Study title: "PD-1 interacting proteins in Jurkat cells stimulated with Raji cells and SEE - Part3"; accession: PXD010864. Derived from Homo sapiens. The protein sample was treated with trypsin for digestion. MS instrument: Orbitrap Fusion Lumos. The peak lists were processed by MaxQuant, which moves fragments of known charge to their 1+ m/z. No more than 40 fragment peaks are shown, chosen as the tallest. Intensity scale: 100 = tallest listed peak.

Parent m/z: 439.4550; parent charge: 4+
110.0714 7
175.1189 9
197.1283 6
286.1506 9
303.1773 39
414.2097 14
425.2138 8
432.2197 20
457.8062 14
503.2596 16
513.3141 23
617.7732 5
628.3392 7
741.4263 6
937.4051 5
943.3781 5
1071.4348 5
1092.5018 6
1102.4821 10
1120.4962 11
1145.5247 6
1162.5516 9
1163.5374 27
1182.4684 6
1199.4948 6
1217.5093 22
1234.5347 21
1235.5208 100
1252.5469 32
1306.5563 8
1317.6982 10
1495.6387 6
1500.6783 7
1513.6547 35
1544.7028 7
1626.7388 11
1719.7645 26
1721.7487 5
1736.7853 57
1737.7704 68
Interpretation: QISNLQQSISDAEQR + a calcium ion in place of two protons (+37.947 Da) (site open), 0.90
Protein match: Keratin, type II cytoskeletal 1 (KRT1, P04264)
Organism: Homo sapiens
Observed mass: 1753.791 Da
Assignments: 175.1189 = y1+, 286.1506 = y2-NH3+, 303.1773 = y2+, 414.2097 = y3-H2O+, 425.2138 = b4-H2O+, 432.2197 = y3+, 503.2596 = y4+, 943.3781 = y8+, 1071.4348 = y9+, 1182.4684 = y10-NH3+, 1199.4948 = y10+, 1234.5347 = b11-H2O+, 1235.5208 = b11-NH3+, 1252.5469 = b11+, 1306.5563 = b12-NH3+, 1495.6387 = y13-H2O+, 1513.6547 = y13+, 1626.7388 = y14+